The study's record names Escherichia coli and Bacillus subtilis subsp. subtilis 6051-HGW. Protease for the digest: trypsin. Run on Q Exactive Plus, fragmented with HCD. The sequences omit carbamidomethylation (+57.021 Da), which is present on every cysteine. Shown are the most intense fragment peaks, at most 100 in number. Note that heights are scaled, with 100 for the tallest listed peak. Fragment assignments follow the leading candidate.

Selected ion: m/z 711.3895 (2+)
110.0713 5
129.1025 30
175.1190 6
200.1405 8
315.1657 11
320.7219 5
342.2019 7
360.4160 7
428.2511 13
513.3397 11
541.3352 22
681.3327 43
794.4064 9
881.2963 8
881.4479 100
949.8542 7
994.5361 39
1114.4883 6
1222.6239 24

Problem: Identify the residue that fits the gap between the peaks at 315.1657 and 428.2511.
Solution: The match is leucine or isoleucine (L/I): gap 113.0854, residue mass 113.0841.

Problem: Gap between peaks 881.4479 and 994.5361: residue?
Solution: The gap is 113.0882, which matches leucine or isoleucine (L/I), residue mass 113.0841.

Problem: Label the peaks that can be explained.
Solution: y1 at 175.1190, b2 at 200.1405, b3 at 315.1657, DLI internal at 342.2019, b4 at 428.2511, a5 at 513.3397, b5 at 541.3352, y7 at 681.3327, y8 at 794.4064, y9 at 881.4479, y10 at 994.5361

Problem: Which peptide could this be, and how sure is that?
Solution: KADLISIGGGTYAR, 99%

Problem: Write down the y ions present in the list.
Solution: y1, y7, y8, y9 and y10.